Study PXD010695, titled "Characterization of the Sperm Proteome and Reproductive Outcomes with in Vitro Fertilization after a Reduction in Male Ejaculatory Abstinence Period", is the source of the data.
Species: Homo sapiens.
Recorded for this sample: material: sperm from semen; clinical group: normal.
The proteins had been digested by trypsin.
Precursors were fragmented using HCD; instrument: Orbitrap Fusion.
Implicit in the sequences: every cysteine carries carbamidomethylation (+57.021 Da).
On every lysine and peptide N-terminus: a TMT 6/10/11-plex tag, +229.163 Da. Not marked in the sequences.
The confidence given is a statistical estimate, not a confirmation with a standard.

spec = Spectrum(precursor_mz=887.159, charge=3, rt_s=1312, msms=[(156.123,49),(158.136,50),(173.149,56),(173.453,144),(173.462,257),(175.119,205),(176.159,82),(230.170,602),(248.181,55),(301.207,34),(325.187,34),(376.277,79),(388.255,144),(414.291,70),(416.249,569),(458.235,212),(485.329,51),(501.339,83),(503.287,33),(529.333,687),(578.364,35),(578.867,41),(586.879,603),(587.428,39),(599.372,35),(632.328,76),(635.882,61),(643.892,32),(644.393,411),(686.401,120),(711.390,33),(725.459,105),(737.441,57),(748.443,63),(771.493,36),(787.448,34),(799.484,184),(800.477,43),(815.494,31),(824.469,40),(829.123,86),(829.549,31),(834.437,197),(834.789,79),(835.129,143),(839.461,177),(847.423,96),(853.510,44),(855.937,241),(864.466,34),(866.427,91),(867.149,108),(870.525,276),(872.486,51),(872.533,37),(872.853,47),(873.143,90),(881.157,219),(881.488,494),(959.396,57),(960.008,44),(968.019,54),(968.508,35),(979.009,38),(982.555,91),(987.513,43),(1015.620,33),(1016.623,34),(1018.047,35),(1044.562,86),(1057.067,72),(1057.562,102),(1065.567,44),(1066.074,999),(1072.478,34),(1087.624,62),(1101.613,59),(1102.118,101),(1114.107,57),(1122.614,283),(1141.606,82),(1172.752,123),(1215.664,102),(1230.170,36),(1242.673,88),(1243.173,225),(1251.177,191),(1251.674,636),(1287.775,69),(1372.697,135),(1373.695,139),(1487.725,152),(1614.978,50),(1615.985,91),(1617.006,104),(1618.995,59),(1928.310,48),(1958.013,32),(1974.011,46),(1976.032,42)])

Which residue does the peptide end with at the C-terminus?
Arginine [R].

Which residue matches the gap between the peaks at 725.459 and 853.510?
The spacing comes out at 128.051. That corresponds to glutamine (Q), residue mass 128.059.

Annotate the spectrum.
175.119: y1; 458.235: y4; 815.494: y5; 1172.752: y6; 586.879: y6++; 1287.775: y7; 644.393: y7++; 839.461: y11++; 968.019: y13++; 1066.074: y15++; 1122.614: y16++; 416.249: b1; 529.333: b2; 725.459: b4; 853.510: b5; 982.555: b6; 1372.697: b10; 1487.725: b11; 1101.613: b13++; 1243.173: b16++; 578.364: y6-NH3++; 635.882: y7-NH3++; 1057.067: y15-H2O++; 1057.562: y15-NH3++; 1114.107: y16-NH3++; 388.255: a1; 501.339: a2; 881.157: precursor-H2O+++; 881.488: precursor-NH3+++; 325.187: PVQ internal; 230.170: whole tag; 578.867: y6-NH3++ iso1; 1102.118: b13++ iso1; 1373.695: b10 iso1

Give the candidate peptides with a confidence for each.
#1 WLPVQESSTDDKKPGER: 99%

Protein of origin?
Signal peptidase complex subunit 1 (SPCS1, Q9Y6A9), residues 144 to 160.